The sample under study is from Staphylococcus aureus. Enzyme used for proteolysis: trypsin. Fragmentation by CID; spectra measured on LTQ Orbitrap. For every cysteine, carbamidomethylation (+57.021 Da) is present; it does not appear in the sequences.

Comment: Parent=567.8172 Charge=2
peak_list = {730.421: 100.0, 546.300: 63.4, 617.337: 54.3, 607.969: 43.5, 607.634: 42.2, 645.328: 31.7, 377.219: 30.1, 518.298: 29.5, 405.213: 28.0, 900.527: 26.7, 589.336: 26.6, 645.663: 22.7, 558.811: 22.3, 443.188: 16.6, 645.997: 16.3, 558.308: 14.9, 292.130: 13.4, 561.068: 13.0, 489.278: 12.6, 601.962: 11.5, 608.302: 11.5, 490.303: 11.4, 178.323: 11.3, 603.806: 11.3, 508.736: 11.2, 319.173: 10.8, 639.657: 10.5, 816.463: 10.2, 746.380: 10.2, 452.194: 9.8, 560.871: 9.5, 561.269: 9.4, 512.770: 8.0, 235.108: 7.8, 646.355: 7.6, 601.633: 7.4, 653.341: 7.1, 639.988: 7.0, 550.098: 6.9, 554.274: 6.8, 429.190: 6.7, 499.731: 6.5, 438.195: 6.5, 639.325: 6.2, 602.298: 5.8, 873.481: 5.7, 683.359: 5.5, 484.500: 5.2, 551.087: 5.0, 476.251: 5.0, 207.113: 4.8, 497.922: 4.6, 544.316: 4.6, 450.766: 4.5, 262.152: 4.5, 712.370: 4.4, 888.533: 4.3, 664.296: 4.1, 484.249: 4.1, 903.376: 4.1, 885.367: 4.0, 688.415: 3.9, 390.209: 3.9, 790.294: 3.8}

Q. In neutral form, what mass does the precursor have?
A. Result 1133.620 Da; calc: (m/z − 1.00728) × 2.

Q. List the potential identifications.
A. YAGILAGGIGSR
Posterior probability: 0.99

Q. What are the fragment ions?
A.
- 207.113: a2
- 235.108: b2
- 262.152: y2
- 292.130: b3
- 319.173: y3
- 377.219: a4
- 405.213: b4
- 450.766: y10 2+
- 489.278: y5
- 490.303: a5
- 518.298: b5
- 546.300: y6
- 558.811: precursor-H2O 2+
- 589.336: b6
- 617.337: y7
- 646.355: b7
- 730.421: y8
- 816.463: b9
- 873.481: b10
- 900.527: y10

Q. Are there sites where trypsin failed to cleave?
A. Count: 0.

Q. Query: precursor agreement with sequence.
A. Compared with the calculated m/z (567.8169), the error amounts to +0.5 ppm.

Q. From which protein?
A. Ribitol-5-phosphate cytidylyltransferase 1 (tarI1, Q99WW8), residues 3 to 14 (other genes whose proteins hold it: 1).